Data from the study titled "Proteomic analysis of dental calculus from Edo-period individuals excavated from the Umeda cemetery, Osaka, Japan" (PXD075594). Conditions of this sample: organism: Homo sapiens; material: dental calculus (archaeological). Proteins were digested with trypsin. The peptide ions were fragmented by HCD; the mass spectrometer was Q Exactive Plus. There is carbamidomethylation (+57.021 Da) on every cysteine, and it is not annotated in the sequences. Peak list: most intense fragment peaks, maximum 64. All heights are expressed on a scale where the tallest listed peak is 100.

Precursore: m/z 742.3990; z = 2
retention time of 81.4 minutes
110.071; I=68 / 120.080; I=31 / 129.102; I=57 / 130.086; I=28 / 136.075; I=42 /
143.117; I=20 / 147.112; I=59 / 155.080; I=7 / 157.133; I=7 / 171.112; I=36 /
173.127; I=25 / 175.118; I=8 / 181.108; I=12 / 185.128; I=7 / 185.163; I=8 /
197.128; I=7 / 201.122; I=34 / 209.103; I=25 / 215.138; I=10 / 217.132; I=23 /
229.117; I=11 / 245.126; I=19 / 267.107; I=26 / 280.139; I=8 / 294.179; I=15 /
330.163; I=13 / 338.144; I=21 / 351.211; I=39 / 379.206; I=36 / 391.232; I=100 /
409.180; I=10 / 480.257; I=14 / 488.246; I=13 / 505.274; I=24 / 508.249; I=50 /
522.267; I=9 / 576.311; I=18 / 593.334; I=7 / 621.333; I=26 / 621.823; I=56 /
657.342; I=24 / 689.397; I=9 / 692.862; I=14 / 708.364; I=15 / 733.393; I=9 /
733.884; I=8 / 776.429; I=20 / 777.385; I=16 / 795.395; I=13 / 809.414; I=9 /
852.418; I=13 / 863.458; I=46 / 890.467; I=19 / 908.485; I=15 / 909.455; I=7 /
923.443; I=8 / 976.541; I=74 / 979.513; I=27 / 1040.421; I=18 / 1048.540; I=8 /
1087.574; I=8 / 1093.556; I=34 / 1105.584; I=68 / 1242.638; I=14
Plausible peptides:
#1 VAAHELSSLANPFK | near certain, 99%
Theoretical neutral mass: 1482.7831 Da
Precursor mass error: +0.2 ppm
Intensity explained: 89%
Bond coverage: 13 of 13
Precursor neutral mass: 1482.783 Da
Assignments: 110.071: Imm-H, 120.080: Imm-F, 129.102: y1-H2O+, 130.086: y1-NH3+, 143.117: a2+, 147.112: y1+, 157.133: internal LA-CO, 171.112: b2+, 173.127: internal LS-CO, 181.108: internal AH-CO, 185.128: internal LA, 201.122: internal LS, 209.103: internal AH, 217.132: internal PF-CO, 245.126: internal PF, 267.107: internal HE, 280.139: internal AAH, 294.179: y2+, 330.163: internal ELS, 338.144: internal AHE, 351.211: a4+, 379.206: b4+, 391.232: y3+, 409.180: internal AAHE, 480.257: y9-NH3++, 488.246: y4-NH3+, 505.274: y4+, 508.249: b5+, 576.311: y5+, 593.334: a6+, 621.333: b6+, 621.823: y11++, 657.342: y12++, 689.397: y6+, 692.862: y13++, 708.364: b7+, 733.393: precursor-H2O++, 733.884: precursor-NH3++, 776.429: y7+, 777.385: b8-H2O+, 795.395: b8+, 863.458: y8+, 890.467: b9-H2O+, 908.485: b9+, 976.541: y9+, 979.513: b10+, 1087.574: y10-H2O+, 1093.556: b11+, 1105.584: y10+, 1242.638: y11+